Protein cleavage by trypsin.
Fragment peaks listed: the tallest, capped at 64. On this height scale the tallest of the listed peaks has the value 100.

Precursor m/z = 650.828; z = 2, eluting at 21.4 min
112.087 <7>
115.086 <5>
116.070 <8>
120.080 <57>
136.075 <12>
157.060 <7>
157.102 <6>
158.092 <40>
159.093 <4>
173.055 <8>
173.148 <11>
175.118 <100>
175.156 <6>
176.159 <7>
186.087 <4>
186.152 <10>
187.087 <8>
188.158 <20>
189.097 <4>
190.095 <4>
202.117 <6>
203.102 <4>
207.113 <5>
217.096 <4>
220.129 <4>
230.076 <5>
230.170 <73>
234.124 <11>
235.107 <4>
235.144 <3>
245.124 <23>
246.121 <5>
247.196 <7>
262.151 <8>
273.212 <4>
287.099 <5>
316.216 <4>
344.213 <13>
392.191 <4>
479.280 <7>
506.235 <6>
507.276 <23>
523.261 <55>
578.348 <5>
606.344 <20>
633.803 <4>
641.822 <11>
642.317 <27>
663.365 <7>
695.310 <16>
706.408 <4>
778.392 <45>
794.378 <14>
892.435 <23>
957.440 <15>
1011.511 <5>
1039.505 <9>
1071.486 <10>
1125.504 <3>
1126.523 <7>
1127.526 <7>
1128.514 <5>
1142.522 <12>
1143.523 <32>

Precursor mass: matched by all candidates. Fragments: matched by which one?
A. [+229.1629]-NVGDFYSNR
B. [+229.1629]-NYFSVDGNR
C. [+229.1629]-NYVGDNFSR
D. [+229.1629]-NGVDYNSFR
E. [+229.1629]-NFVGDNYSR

C fits best. Per candidate, the matched b and y ions number 4 for A, 6 for B, 13 for C, 7 for D and 6 for E.

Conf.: very high
Peak labels:
immonium R-NH3	112.087
immonium F	120.080
immonium Y	136.075
y1-NH3	158.092
int GD	173.055
y1	175.118
int FS-CO	207.113
int FS-H2O	217.096
int DN	230.076
tag ion	230.170
int FS	235.107
y2-NH3	245.124
y2	262.151
int GDN	287.099
a1	316.216
b1	344.213
y3-NH3	392.191
a2	479.280
y4-NH3	506.235
b2	507.276
y4	523.261
a3	578.348
b3	606.344
precursor-H2O^2	641.822
precursor-NH3^2	642.317
b4	663.365
y6	695.310
b5	778.392
y7	794.378
b6	892.435
y8	957.440
a7	1011.511
b7	1039.505